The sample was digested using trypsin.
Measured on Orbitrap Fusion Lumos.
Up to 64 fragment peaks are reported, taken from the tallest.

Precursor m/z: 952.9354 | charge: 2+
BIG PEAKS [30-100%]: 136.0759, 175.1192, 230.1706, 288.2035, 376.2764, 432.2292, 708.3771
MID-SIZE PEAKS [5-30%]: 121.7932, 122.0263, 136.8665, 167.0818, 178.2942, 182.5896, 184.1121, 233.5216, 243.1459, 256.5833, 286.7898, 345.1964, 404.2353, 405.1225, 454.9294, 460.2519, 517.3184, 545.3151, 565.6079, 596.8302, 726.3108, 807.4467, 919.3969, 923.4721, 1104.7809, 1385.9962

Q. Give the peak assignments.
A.
288.2035 y(2)
230.1706 whole tag
175.1192 y(1)
708.3771 b(4)
432.2292 b(2)
136.0759 Y immonium
517.3184 a(3)
545.3151 b(3)
345.1964 b(1)
404.2353 a(2)
919.3969 y(8)-CH4SO
807.4467 b(5)

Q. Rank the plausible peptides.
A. (tmt)-DSLYVDGDC(cam)TM(ox)DIR
Confidence: 99%